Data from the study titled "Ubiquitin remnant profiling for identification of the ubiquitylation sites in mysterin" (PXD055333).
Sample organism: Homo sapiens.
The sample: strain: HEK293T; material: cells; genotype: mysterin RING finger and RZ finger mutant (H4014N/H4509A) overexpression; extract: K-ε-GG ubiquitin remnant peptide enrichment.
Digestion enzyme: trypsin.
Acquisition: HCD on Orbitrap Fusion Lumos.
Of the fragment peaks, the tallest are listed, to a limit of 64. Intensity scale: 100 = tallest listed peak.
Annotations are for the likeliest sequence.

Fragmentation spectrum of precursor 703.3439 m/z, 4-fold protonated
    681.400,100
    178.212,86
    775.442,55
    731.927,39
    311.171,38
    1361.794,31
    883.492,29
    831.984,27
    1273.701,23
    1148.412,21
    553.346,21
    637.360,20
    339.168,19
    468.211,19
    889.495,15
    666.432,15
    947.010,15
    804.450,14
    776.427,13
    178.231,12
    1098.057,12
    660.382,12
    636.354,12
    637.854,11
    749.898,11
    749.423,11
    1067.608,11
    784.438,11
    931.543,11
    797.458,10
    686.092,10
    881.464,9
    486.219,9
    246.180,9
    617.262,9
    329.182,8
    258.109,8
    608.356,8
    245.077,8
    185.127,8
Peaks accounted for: {"internal-DE": 245.08, "y2": 246.18, "b3": 258.11, "b4-H2O": 339.17, "b5-H2O": 468.21, "b5": 486.22, "y5": 553.35, "b6": 617.26, "y6": 666.43, "y11(2+)": 681.40, "y12(2+)": 731.93, "y13(2+)": 775.44, "y14(2+)": 831.98, "y15(2+)": 889.50, "y16(2+)": 947.01, "b11": 1148.41, "y11": 1361.79}
First choice: EAGVEMGDEDDLSTPNEK[GG]LLGHLVK
Match probability: 0.99
Modifications: a diglycine remnant of ubiquitin on K18
Formula: C118H192N32O45S
Calculated mass: 2809.3440 Da
Bonds covered: 12 of 24
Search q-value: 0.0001
Protein match: Aspartate--tRNA ligase, cytoplasmic (DARS1, P14868)
Residues: 357-381
Taxon: Homo sapiens